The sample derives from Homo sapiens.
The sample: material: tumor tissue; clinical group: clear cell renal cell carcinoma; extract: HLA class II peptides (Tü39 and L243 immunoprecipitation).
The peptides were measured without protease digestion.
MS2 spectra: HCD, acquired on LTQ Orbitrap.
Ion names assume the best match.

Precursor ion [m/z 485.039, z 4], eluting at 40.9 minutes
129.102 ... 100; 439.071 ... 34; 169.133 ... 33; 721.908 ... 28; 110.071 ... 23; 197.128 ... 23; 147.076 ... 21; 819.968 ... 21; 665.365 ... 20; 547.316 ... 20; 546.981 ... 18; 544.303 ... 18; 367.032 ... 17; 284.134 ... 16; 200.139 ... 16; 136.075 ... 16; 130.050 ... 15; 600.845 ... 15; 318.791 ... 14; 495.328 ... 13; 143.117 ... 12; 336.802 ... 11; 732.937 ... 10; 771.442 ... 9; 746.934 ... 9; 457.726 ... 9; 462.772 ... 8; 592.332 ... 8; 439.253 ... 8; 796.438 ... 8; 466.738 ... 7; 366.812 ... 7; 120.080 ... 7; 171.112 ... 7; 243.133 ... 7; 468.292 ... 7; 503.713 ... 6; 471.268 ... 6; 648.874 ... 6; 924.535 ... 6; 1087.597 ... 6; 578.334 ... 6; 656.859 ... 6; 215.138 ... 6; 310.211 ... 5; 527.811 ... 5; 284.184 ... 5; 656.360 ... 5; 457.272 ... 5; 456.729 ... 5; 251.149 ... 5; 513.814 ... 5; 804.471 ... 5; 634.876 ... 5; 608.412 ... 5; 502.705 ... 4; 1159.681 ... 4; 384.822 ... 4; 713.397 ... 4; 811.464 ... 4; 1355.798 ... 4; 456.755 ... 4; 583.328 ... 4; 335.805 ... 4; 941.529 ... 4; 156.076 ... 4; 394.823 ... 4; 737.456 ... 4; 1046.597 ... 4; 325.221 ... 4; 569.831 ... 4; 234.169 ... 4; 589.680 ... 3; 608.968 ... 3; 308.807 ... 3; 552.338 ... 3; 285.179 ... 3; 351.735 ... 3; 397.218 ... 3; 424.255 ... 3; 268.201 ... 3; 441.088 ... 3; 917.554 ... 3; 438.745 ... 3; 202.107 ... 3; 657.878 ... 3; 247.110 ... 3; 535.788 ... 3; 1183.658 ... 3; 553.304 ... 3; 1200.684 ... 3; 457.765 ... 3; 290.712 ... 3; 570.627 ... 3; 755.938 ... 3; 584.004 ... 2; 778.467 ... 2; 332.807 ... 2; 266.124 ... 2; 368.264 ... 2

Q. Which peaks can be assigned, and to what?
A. {"110.07": "immonium H", "130.05": "y1-NH3", "136.08": "immonium Y", "143.12": "a2", "147.08": "y1", "171.11": "b2", "266.12": "y2-H2O", "284.13": "y2", "310.21": "int. PVI", "325.22": "int. KPV", "397.22": "y3", "439.25": "int. PVIE", "462.77": "y8²⁺", "495.33": "b5", "535.79": "y9-NH3²⁺", "544.30": "y9²⁺", "546.98": "y14³⁺", "547.32": "y14³⁺ M+1", "552.34": "int. PVIEL", "553.30": "y5", "589.68": "y15³⁺", "592.33": "y10-NH3²⁺", "600.85": "y10²⁺", "608.41": "b6", "656.36": "y11-H2O²⁺", "656.86": "y11-NH3²⁺", "665.37": "y11²⁺", "713.40": "y12-NH3²⁺", "721.91": "y12²⁺", "737.46": "b7", "771.44": "y13²⁺", "796.44": "y7", "819.97": "y14²⁺", "924.54": "y8", "1087.60": "y9", "1183.66": "y10-NH3", "1200.68": "y10"}

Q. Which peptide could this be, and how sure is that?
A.
- VAKPVIELYKSRGVLHQ	0.99

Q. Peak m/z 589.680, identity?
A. The peak at m/z 589.680 is the ion y15³⁺, which here means the last 15 residues (KPVIELYKSRGVLHQ), charge 3+.